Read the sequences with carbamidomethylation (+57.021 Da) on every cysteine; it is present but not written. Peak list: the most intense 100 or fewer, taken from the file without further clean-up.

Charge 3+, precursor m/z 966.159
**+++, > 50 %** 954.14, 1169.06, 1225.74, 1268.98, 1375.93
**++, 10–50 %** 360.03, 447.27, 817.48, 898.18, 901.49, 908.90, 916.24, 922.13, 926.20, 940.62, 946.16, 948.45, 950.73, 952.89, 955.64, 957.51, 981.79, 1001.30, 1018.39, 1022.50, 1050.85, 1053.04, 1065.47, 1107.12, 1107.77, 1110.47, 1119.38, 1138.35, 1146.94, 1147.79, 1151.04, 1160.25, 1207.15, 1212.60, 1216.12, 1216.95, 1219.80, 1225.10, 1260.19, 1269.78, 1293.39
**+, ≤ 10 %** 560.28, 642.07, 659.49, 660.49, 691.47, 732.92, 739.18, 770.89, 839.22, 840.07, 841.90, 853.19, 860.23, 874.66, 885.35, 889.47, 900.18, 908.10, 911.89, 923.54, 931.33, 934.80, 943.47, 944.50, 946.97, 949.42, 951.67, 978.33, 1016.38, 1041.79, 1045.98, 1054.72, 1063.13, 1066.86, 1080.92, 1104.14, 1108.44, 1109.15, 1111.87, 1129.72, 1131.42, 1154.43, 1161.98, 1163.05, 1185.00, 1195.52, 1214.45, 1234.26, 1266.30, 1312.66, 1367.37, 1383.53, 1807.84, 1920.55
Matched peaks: none made
Likeliest peptide: not identified

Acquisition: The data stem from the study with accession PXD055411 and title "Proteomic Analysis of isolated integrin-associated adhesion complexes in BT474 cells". The specimen is from Homo sapiens. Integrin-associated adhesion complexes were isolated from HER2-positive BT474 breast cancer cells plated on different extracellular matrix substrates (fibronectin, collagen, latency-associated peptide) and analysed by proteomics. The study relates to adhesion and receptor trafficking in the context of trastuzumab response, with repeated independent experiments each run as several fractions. Experimental condition: strain: BT474; material: isolated integrin-associated adhesion complexes. Instrument | LTQ FT. MS2 resolution: low (0.5 m/z tolerance).